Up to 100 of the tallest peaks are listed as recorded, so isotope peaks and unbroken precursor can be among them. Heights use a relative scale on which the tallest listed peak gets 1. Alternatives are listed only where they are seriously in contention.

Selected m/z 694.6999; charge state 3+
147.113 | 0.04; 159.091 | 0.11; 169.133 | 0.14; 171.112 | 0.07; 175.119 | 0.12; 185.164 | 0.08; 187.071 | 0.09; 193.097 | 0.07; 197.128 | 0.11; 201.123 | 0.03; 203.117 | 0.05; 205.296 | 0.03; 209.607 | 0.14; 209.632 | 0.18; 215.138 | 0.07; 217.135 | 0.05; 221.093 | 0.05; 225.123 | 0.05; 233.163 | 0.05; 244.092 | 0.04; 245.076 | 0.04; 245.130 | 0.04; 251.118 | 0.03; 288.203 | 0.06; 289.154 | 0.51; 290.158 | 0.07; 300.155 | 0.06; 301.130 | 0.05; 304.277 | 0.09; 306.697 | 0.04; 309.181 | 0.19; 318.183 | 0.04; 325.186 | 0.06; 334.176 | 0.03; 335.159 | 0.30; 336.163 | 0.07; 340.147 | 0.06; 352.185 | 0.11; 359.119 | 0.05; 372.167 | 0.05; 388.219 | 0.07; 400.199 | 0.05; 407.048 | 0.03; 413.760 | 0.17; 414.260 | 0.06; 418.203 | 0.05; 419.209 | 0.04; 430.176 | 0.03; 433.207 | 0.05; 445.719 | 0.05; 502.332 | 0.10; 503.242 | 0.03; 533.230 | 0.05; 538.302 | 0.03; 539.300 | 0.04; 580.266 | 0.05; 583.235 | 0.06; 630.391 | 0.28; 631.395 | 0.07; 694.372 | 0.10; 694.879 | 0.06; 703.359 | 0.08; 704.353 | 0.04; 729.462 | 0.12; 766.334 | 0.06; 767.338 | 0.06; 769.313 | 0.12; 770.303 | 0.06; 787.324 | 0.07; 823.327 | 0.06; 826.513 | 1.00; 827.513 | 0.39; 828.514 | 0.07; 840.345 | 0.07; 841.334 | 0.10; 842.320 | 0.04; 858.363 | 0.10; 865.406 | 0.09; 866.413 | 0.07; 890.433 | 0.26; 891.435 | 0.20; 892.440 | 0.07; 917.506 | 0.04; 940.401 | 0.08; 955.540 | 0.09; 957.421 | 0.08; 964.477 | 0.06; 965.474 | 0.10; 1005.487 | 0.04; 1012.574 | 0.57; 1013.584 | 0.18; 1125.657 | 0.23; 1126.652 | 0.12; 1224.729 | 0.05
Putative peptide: ELDENWAVLGEPVQTLLR
Confidence in the match: firm, 99%
Mods: none | Elemental formula: C93H148N24O30 | Error: -0.7 ppm | Matched intensity: 56% | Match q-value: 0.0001 | Source protein: Adenylosuccinate lyase (TGGT1_263190, S7UXL4) | Residues: 404-421 | Observed mass: 2081.078 Da | Order taken from the database: E1-W6, G10-E11, T15-L16
Identified fragments:
mz,ion
159.091,imm. W
169.133,int(PV-CO)
171.112,int(AV)
175.119,y1
187.071,int(GE)
197.128,int(PV)
215.138,a2
225.123,b2-H2O
244.092,int(EN)
245.076,int(DE)
288.203,y2
300.155,int(LGE)
301.130,int(NW)
306.697,y5-H2O^2+
325.186,int(PVQ)
340.147,b3-H2O
359.119,int(DEN)
372.167,int(NWA)
413.760,y7^2+
414.260,y7^2+ isotope
502.332,y4
583.235,b5-H2O
630.391,y5
631.395,y5 isotope
729.462,y6
769.313,b6-H2O
770.303,b6-NH3
787.324,b6
826.513,y7
827.513,y7 isotope
828.514,y7 2nd isotope
840.345,b7-H2O
841.334,b7-NH3
858.363,b7
940.401,b8-NH3
957.421,b8
1012.574,y9
1013.584,y9 isotope
1125.657,y10
1126.652,y10 isotope
1224.729,y11

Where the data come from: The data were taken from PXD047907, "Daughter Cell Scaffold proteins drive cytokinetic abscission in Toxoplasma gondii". organism=Toxoplasma gondii GT1. Experimental condition: material: tachyzoites. For digestion, trypsin was used. The measurements were made on Q Exactive.